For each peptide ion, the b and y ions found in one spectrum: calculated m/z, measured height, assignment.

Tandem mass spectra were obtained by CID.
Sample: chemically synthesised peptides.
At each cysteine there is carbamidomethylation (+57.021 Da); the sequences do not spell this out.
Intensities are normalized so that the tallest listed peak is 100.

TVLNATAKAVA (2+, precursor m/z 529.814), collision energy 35
-----
189.123[2] = y(2)
201.123[4] = b(2)
314.207[2] = b(3)
388.255[2] = y(4)
400.237[1] = b(8)++
428.250[17] = b(4)
429.756[7] = y(9)++
435.756[30] = b(9)++
459.293[3] = y(5)
479.290[1] = y(10)++
485.290[100] = b(10)++
499.287[8] = b(5)
560.340[5] = y(6)
600.335[2] = b(6)
631.377[2] = y(7)
671.372[4] = b(7)
745.420[5] = y(8)
799.467[4] = b(8)
858.504[10] = y(9)
870.504[35] = b(9)
969.573[3] = b(10)
-----

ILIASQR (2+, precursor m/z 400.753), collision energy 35
-----
175.119[3] = y(1)
227.175[78] = b(2)
287.669[10] = y(5)++
303.178[1] = y(2)
340.259[13] = b(3)
344.211[2] = y(6)++
390.210[9] = y(3)
411.297[4] = b(4)
461.247[26] = y(4)
498.329[4] = b(5)
574.331[100] = y(5)
687.415[3] = y(6)
-----

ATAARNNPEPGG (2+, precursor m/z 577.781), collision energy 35
-----
230.114[48] = y(3)
456.209[10] = y(5)
463.228[7] = b(9)++
471.267[2] = b(5)
511.754[6] = b(10)++
540.265[5] = b(11)++
570.252[1] = y(6)
699.353[15] = b(7)
796.406[1] = b(8)
840.396[2] = y(8)
925.449[100] = b(9)
-----

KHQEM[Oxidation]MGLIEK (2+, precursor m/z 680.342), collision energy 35
-----
266.161[4] = b(2)
276.155[3] = y(2)
389.239[2] = y(3)
486.225[2] = b(8)++
502.324[1] = y(4)
523.262[2] = b(4)
542.768[1] = b(9)++
547.765[1] = y(9)++
559.345[3] = y(5)
607.289[9] = b(10)++
616.294[100] = y(10)++
837.421[3] = y(7)
858.360[1] = b(7)
966.463[5] = y(8)
971.444[3] = b(8)
1084.528[5] = b(9)
1094.522[9] = y(9)
1213.570[3] = b(10)
1231.581[2] = y(10)
-----

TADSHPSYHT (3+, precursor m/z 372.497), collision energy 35
-----
120.066[2] = y(1)
129.066[2] = y(2)++
173.092[14] = b(2)
257.124[2] = y(2)
288.119[2] = b(3)
302.640[10] = y(5)++
348.651[2] = b(7)++
414.685[10] = y(7)++
430.183[2] = b(8)++
472.199[100] = y(8)++
498.712[19] = b(9)++
507.220[38] = y(4)
512.210[3] = b(5)
604.273[5] = y(5)
-----

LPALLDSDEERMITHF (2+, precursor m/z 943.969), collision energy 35
-----
282.181[5] = b(3)
303.145[12] = y(2)
395.265[12] = b(4)
404.193[18] = y(3)
508.349[7] = b(5)
517.277[3] = y(4)
620.314[4] = b(11)++
623.376[21] = b(6)
632.785[4] = y(10)++
648.317[5] = y(5)
685.835[9] = b(12)++
690.298[4] = y(11)++
710.408[3] = b(7)
742.377[7] = b(13)++
746.840[5] = y(12)++
792.901[7] = b(14)++
803.383[27] = y(13)++
804.419[32] = y(6)
825.435[23] = b(8)
838.901[32] = y(14)++
861.430[100] = b(15)++
887.427[49] = y(15)++
933.461[6] = y(7)
954.478[2] = b(9)
1062.504[29] = y(8)
1083.520[6] = b(10)
1177.531[11] = y(9)
1239.622[10] = b(11)
1264.563[53] = y(10)
1370.662[16] = b(12)
1379.590[42] = y(11)
1483.746[72] = b(13)
1492.674[23] = y(12)
1584.794[40] = b(14)
1605.758[7] = y(13)
1676.795[6] = y(14)
-----

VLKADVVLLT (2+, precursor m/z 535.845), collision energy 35
-----
213.160[3] = b(2)
233.150[8] = y(2)
341.255[8] = b(3)
346.234[4] = y(3)
412.292[2] = b(4)
419.773[25] = b(8)++
429.768[2] = y(8)++
445.302[77] = y(4)
476.315[73] = b(9)++
486.310[6] = y(9)++
527.319[100] = b(5)
626.387[19] = b(6)
659.397[4] = y(6)
725.456[15] = b(7)
730.435[1] = y(7)
838.540[48] = b(8)
858.529[5] = y(8)
951.624[14] = b(9)
-----

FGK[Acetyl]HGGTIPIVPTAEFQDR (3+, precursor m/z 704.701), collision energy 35
-----
418.204[2] = y(3)
420.722[1] = b(8)++
469.248[3] = b(9)++
482.230[100] = y(8)++
512.262[6] = b(4)
525.790[13] = b(10)++
531.764[13] = y(9)++
565.273[5] = y(4)
575.324[47] = b(11)++
623.851[3] = b(12)++
636.833[15] = y(11)++
674.375[3] = b(13)++
693.375[6] = y(12)++
694.315[6] = y(5)
765.353[7] = y(6)
774.414[4] = b(15)++
800.920[2] = y(15)++
840.436[17] = b(8)
847.949[3] = b(16)++
866.400[4] = y(7)
937.489[2] = b(9)
963.453[71] = y(8)
969.491[1] = b(18)++
1050.573[8] = b(10)
1062.521[4] = y(9)
1149.641[37] = b(11)
1272.658[1] = y(11)
-----

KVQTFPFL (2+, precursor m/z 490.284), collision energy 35
-----
228.171[2] = b(2)
279.170[5] = y(2)
351.203[13] = b(6)++
356.229[49] = b(3)
376.223[99] = y(3)
424.737[17] = b(7)++
457.277[9] = b(4)
523.292[12] = y(4)
604.345[100] = b(5)
624.339[16] = y(5)
701.398[7] = b(6)
752.398[3] = y(6)
848.466[43] = b(7)
-----

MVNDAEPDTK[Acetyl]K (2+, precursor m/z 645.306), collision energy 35
-----
231.116[7] = b(2)
317.218[3] = y(2)
345.159[5] = b(3)
415.716[1] = y(7)++
418.266[6] = y(3)
460.186[11] = b(4)
530.251[12] = y(9)++
531.223[14] = b(5)
533.293[2] = y(4)
579.786[5] = y(10)++
630.346[100] = y(5)
660.266[25] = b(6)
759.388[35] = y(6)
830.425[21] = y(7)
872.345[3] = b(8)
945.452[14] = y(8)
973.393[2] = b(9)
1059.495[42] = y(9)
1143.499[5] = b(10)
1158.564[2] = y(10)
-----

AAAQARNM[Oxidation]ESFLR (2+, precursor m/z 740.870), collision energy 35
-----
288.203[8] = y(2)
342.177[4] = b(4)
413.214[3] = b(5)
435.271[6] = y(3)
456.716[2] = y(7)++
522.303[100] = y(4)
523.738[14] = b(10)++
569.315[14] = b(6)
570.285[6] = y(9)++
597.272[4] = b(11)++
634.314[6] = y(10)++
651.346[17] = y(5)
653.814[4] = b(12)++
669.833[5] = y(11)++
683.358[12] = b(7)
705.351[5] = y(12)++
798.381[5] = y(6)
830.394[5] = b(8)
912.424[14] = y(7)
959.436[63] = b(9)
1046.468[9] = b(10)
1068.526[1] = y(8)
1193.537[14] = b(11)
1306.621[33] = b(12)
-----

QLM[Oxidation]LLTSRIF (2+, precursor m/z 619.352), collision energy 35
-----
242.150[5] = b(2)
279.170[11] = y(2)
389.185[5] = b(3)
435.271[11] = y(3)
480.271[67] = b(8)++
498.781[7] = y(8)++
502.269[9] = b(4)
522.303[64] = y(4)
536.813[100] = b(9)++
555.323[4] = y(9)++
623.351[5] = y(5)
716.401[9] = b(6)
736.435[27] = y(6)
803.433[2] = b(7)
849.519[16] = y(7)
959.534[24] = b(8)
996.555[15] = y(8)
1072.618[7] = b(9)
-----